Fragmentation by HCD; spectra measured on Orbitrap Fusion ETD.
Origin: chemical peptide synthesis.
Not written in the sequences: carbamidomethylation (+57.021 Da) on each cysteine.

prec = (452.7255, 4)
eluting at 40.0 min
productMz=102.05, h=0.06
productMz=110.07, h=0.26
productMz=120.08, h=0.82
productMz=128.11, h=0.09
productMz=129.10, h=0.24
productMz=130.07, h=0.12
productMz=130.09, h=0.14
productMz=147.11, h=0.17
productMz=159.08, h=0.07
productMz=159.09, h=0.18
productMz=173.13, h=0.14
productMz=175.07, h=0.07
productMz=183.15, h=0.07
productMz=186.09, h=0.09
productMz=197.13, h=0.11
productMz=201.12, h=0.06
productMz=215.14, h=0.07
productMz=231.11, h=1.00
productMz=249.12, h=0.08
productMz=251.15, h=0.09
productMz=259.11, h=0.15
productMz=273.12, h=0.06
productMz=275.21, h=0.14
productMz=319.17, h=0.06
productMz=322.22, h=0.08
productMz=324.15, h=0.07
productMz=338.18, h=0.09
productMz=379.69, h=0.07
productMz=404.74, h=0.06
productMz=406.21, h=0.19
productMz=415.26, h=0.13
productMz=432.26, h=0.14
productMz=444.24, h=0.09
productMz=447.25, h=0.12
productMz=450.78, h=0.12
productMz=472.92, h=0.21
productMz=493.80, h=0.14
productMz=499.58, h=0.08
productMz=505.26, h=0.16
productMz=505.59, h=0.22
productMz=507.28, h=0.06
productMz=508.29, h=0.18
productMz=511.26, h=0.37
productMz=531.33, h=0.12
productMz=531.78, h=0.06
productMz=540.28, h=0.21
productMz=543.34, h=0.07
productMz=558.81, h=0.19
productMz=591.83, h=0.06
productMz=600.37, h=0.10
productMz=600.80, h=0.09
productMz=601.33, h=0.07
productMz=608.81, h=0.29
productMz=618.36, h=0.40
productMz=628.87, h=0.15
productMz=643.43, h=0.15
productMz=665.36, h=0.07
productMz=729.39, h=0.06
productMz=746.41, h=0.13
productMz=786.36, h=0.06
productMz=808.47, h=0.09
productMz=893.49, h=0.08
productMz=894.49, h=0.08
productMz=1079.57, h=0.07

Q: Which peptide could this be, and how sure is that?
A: EFDSLHWFQSVREK
How sure: almost certain, 99%

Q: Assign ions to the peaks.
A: y1 147.11, y3 432.26, y4 531.33, y5 618.36, y6 746.41, y7 893.49, y7 2+ 447.25, y8 1079.57, y8 2+ 540.28, y9 2+ 608.81, y9 3+ 406.21, y10 2+ 665.36, y11 3+ 472.92, y12 3+ 511.26, y1-H2O 129.10, y1-NH3 130.09, y2-NH3 2+ 130.07, y5-NH3 601.33, y6-NH3 729.39, y8-NH3 2+ 531.78, b2-H2O 259.11, a1 102.05, a2 249.12, internal SL-CO 173.13, internal SL 201.12, internal LH 251.15, internal HW 324.15, internal SLH 338.18, H immonium 110.07, F immonium 120.08, W immonium 159.09, y7 iso1 894.49

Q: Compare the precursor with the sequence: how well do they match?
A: The computed m/z is 452.7245; the error is therefore +2.2 ppm.

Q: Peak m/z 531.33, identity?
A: At m/z 531.33 the ion is y4, which denotes the last 4 residues (VREK), charge 1+.

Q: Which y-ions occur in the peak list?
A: y1, y3, y4, y5, y6, y7, y8, y9, y10, y11 and y12.